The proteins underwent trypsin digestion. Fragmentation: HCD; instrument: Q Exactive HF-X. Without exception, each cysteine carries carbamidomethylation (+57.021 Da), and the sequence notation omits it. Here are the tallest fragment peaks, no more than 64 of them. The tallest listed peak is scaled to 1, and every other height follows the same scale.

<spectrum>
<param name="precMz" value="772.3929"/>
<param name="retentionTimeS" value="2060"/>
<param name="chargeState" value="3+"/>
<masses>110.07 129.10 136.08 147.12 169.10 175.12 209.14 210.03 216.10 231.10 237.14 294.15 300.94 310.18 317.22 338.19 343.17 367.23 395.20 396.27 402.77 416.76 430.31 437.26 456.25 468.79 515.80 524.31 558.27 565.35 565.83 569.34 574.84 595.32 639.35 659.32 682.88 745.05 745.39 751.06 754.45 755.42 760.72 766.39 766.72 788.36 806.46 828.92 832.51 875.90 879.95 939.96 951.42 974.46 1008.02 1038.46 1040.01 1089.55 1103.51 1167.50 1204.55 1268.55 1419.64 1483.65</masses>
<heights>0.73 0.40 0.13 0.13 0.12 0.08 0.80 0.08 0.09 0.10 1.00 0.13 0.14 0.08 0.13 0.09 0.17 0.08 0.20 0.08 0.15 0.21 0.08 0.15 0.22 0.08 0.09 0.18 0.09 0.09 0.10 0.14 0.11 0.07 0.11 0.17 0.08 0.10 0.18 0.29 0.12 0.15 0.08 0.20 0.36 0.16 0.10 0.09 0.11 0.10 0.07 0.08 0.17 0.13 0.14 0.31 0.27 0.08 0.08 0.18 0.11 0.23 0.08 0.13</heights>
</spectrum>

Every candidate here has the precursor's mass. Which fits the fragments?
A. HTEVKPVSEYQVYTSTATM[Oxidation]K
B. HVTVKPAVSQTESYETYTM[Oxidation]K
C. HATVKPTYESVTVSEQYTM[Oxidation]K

The peptide is HVTVKPAVSQTESYETYTM[Oxidation]K (B).

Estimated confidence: very strong, 99%
Assigned peaks:
m/z 110.07: immonium H
m/z 129.10: y1-H2O
m/z 136.08: immonium Y
m/z 147.12: y1
m/z 169.10: int(PA)
m/z 209.14: a2
m/z 216.10: int(SQ)
m/z 231.10: int(TE)
m/z 237.14: b2
m/z 294.15: y2
m/z 338.19: b3
m/z 367.23: b7(2+)
m/z 395.20: y3
m/z 396.27: int(VKPA)
m/z 416.76: b8(2+)
m/z 437.26: b4
m/z 515.80: b10-NH3(2+)
m/z 524.31: b10(2+)
m/z 558.27: y4
m/z 565.35: b5
m/z 565.83: b11-H2O(2+)
m/z 574.84: b11(2+)
m/z 595.32: y5-CH4SO
m/z 639.35: b12(2+)
m/z 659.32: y5
m/z 682.88: b13(2+)
m/z 751.06: parent-CH4SO(3+)
m/z 766.39: parent-H2O(3+)
m/z 766.72: parent-NH3(3+)
m/z 788.36: y6
m/z 828.92: b15(2+)
m/z 832.51: b8
m/z 875.90: y15(2+)
m/z 939.96: y16(2+)
m/z 951.42: y7
m/z 974.46: y8-CH4SO
m/z 1008.02: y18-CH4SO(2+)
m/z 1038.46: y8
m/z 1040.01: y18(2+)
m/z 1089.55: y19(2+)
m/z 1103.51: y9-CH4SO
m/z 1167.50: y9
m/z 1204.55: y10-CH4SO
m/z 1268.55: y10
m/z 1419.64: y12-CH4SO
m/z 1483.65: y12